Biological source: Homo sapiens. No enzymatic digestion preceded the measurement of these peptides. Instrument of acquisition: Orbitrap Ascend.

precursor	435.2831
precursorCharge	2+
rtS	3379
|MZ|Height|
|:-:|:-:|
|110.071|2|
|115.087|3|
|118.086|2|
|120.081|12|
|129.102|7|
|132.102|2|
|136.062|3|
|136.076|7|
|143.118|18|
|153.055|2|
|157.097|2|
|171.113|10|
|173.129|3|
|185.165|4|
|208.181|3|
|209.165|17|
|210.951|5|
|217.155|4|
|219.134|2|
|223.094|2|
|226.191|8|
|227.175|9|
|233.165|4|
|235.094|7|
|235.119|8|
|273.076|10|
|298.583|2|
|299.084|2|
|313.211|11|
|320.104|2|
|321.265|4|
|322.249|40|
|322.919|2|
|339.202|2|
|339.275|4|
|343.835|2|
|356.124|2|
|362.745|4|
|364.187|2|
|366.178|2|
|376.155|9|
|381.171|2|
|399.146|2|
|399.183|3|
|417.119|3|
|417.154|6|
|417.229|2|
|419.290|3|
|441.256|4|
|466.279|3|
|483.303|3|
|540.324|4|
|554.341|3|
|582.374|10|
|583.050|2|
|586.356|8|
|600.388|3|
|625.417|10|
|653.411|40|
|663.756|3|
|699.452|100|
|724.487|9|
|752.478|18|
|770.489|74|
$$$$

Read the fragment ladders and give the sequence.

The uncharged mass of the precursor at m/z 435.2831 (2+) is 868.552 Da.

y series, C-terminal end first, starting from the mass of water plus a proton (19.018):
y1 118.086: +99.068 = V
y2 217.155: +99.069 = V
y? 699.452: +482.297 = a gap, not read here
y? 770.489: +71.037 = A
Gap between the last y ion and the whole peptide (MH+): 99.07 = V

b ions in order from the N-terminus, measured from a proton (1.007):
b2 171.113: +170.106 = a gap, perhaps A + V, or G + L/I
b? 441.256: +270.143 = a gap, perhaps N + R
b? 540.324: +99.068 = V
b? 653.411: +113.087 = L/I
b? 752.478: +99.067 = V
How far from the last b ion to MH+ minus water? 99.07 = V

Together the steps give VA[270.143]VLVV, with each open stretch written as its mass. Mass does not tell L from I, so L stands for either.

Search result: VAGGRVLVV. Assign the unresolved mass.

270.143 = GGR (calculated 270.144)
The whole peptide comes to 868.549 Da, against 868.552 measured.

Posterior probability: 99%
Ion assignments: 118.086: y1, 217.155: y2, 699.452: y7, 770.489: y8, 171.113: b2, 441.256: b5, 540.324: b6, 653.411: b7, 752.478: b8, 143.118: a2, 625.417: a7, 724.487: a8